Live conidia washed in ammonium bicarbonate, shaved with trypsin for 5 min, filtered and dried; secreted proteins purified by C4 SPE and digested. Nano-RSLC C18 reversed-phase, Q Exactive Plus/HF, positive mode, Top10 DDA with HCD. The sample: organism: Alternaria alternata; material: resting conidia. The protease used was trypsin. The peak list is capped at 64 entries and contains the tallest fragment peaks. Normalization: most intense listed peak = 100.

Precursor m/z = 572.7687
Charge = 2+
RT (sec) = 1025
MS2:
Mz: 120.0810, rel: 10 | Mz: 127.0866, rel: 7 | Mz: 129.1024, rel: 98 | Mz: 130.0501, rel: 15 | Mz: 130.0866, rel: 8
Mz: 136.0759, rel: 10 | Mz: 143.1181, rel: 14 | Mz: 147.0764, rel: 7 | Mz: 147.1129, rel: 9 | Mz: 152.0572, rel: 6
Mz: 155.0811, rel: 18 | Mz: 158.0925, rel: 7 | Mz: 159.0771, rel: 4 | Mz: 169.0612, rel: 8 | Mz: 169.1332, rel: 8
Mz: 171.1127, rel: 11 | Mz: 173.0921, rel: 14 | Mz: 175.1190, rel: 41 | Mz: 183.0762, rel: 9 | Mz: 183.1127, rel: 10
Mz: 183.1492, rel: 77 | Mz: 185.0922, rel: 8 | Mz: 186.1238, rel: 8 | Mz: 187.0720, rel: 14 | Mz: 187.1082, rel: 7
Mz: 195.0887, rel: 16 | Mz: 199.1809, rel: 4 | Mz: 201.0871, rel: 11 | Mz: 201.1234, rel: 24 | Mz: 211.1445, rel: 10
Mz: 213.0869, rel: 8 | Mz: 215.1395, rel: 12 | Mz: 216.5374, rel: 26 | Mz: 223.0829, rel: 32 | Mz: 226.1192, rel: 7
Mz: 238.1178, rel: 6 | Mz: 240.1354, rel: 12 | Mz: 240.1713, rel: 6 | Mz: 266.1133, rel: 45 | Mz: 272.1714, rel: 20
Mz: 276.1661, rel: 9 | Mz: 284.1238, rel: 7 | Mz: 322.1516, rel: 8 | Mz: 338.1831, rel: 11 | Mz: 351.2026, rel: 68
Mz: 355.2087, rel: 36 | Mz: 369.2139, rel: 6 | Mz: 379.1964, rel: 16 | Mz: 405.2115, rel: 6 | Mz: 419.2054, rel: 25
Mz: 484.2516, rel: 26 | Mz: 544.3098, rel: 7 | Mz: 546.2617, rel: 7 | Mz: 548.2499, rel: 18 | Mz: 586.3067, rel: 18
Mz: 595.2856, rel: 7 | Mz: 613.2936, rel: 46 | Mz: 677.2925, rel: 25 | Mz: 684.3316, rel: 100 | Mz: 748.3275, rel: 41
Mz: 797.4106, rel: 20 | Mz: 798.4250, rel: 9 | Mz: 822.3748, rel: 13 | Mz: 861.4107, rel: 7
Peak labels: 175.1190: y(1) | 322.1516: y(2) | 419.2054: y(3) | 548.2499: y(4) | 677.2925: y(5) | 748.3275: y(6) | 861.4107: y(7) | 187.0720: b(2) | 284.1238: b(3) | 158.0925: y(1)-NH3 | 355.2087: y(3)-CH4SO | 484.2516: y(4)-CH4SO | 613.2936: y(5)-CH4SO | 684.3316: y(6)-CH4SO | 797.4106: y(7)-CH4SO | 169.0612: b(2)-H2O | 266.1133: b(3)-H2O | 379.1964: b(4)-H2O | 159.0771: a(2)
Candidates, best first:
- EGPIAEEPM(+15.99)R 0.99
Modifications: oxidation on M9
Chemical formula: C47H77N13O18S
Theoretical neutral mass: 1143.5230 Da
Cleavages seen: 8 of 9
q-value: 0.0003